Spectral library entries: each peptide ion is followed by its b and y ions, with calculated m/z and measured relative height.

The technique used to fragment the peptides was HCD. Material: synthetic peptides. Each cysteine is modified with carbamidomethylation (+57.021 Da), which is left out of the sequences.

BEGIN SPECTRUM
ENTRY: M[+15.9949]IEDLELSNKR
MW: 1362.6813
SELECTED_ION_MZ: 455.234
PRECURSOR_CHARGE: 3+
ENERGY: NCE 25
#|mass|RA|annotation
1|175.119|4|y1
2|252.648|6|y4++
3|261.127|6|b2
4|309.190|25|y5++
5|373.711|12|y6++
6|390.169|3|b3
7|417.257|4|y3
8|430.253|20|y7++
9|487.767|33|y8++
10|504.289|26|y4
11|505.196|4|b4
12|552.288|100|y9++
13|608.830|32|y10++
14|617.373|16|y5
15|618.280|3|b5
16|746.416|6|y6
17|747.323|4|b6
18|859.500|1|y7
END SPECTRUM

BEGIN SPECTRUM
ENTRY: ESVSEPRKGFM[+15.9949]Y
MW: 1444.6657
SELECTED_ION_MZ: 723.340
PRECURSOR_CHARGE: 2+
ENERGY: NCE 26
#|mass|RA|annotation
1|182.081|2|y1
2|217.082|32|b2
3|316.150|13|b3
4|329.117|16|y2
5|403.182|10|b4
6|457.731|14|y7++
7|476.185|2|y3
8|522.253|7|y8++
9|532.225|8|b5
10|533.206|3|y4
11|559.285|3|b10++
12|565.769|41|y9++
13|615.303|48|y10++
14|632.803|37|b11++
15|658.819|53|y11++
16|661.301|6|y5
17|785.379|5|b7
18|817.403|3|y6
19|913.474|9|b8
20|914.455|100|y7
21|970.495|5|b9
22|1043.498|18|y8
23|1117.564|10|b10
24|1130.530|51|y9
25|1229.598|8|y10
26|1316.630|1|y11
END SPECTRUM

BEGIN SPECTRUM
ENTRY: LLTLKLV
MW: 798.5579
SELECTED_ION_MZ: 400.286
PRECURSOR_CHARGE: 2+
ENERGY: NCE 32
#|mass|RA|annotation
1|118.086|17|y1
2|227.175|44|b2
3|231.170|12|y2
4|328.223|11|b3
5|359.265|100|y3
6|472.349|14|y4
7|569.402|23|b5
8|573.397|36|y5
9|686.481|13|y6
END SPECTRUM

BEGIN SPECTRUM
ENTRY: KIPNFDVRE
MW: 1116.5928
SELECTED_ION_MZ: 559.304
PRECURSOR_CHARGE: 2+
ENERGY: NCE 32
#|mass|RA|annotation
1|242.186|6|b2
2|304.162|2|y2
3|403.230|24|y3
4|438.714|31|y7++
5|495.256|1|y8++
6|518.257|4|y4
7|665.325|8|y5
8|715.377|2|b6
9|779.368|13|y6
10|876.421|100|y7
11|989.505|5|y8
END SPECTRUM